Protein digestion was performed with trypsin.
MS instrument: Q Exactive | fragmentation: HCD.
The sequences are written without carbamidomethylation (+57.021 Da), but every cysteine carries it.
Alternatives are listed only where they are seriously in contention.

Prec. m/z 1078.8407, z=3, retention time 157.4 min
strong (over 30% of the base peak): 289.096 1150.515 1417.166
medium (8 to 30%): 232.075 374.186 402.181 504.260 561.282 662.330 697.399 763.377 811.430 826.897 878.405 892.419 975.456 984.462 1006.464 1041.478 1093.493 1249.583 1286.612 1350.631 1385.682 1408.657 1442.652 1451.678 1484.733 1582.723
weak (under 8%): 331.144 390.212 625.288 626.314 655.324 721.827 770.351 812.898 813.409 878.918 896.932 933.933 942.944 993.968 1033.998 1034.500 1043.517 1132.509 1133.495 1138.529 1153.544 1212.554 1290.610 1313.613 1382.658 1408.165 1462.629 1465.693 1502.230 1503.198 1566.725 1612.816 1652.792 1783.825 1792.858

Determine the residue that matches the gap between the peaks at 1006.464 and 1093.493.
Gap 87.029: serine (S), residue mass 87.032.

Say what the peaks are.
y4+ (504.260) | y5+ (561.282) | y6+ (662.330) | y7+ (763.377) | y8+ (878.405) | y9+ (1006.464) | y10+ (1093.493) | y11+ (1150.515) | y12+ (1249.583) | y13+ (1350.631) | y14+ (1451.678) | y15+ (1582.723) | y17+ (1792.858) | y17++ (896.932) | y19++ (1041.478) | y23++ (1212.554) | y27++ (1417.166) | y29++ (1502.230) | b2+ (232.075) | b3+ (289.096) | b4+ (402.181) | b7+ (655.324) | b8+ (811.430) | b13+ (1313.613) | b14+ (1442.652) | b14++ (721.827) | b15++ (770.351) | b16+ (1652.792) | b16++ (826.897) | b17+ (1783.825) | b17++ (892.419) | b18++ (942.944) | y11-H2O+ (1132.509) | y11-NH3+ (1133.495) | y27-H2O++ (1408.165) | y27-NH3++ (1408.657) | b18-H2O++ (933.933) | b19-H2O++ (984.462) | b20-H2O++ (1033.998) | a4+ (374.186) | internal CGL (331.144) | b20-H2O++ isotope (1034.500)

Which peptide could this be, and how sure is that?
ACGLPGVRPGTSCEPIMTTVGSQDTTGPMTR (0.99)

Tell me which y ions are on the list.
y4, y5, y6, y7, y8, y9, y10, y11, y12, y13, y14, y15, y17, y19, y23, y27 and y29.

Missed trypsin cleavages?
No missed sites.

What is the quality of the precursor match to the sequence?
Error +2.0 ppm vs. calculated m/z 1078.8385.

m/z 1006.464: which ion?
It is y9+ at m/z 1006.464: the last 9 residues (QDTTGPMTR), charge 1+.